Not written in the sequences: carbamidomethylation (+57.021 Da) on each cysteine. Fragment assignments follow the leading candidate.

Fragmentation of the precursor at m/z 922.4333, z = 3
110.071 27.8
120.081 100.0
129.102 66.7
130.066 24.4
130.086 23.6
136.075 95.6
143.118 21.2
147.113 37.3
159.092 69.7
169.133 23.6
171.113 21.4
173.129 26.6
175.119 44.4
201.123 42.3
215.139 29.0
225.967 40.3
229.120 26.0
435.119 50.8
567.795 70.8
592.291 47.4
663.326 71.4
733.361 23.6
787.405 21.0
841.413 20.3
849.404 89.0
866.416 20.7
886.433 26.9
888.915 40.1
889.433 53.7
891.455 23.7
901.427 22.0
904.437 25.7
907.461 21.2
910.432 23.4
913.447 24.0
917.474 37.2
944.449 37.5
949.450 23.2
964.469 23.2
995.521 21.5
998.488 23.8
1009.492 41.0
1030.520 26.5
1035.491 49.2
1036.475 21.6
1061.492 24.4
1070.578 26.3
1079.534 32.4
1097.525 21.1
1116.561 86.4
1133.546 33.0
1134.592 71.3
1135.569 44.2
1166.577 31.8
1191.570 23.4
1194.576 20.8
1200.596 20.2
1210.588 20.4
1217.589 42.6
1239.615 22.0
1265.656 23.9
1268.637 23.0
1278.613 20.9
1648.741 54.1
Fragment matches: 159.09 (Imm-W), 175.12 (y1), 435.12 (b4), 592.29 (y5), 663.33 (y6), 849.40 (y7), 888.92 (y15(2+)), 944.45 (y16-NH3(2+)), 1009.49 (y17(2+)), 1035.49 (y8), 1116.56 (y19(2+)), 1239.62 (y21(2+)), 1648.74 (y14)
Ranking:
1. DGDM[+15.9949]VTILQKPEGSGWWWASLCGR (confidence 0.90)
Mods: oxidation on M4
Monoisotopic mass: 2764.2738 Da
Precursor error: +1.6 ppm
Bonds covered: 11 of 23
Order taken from the database: D1-D3, T6-I7, L8-Q9, P11-W16, S20-G23

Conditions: The biological source of the sample is Scophthalmus maximus. Conditions of this sample: material: liver lipid droplets; time: 48 hours post-injection; treatment: PBS injection (control). The digestion used trypsin. The instrument was Q Exactive HF, and the fragmentation method was HCD.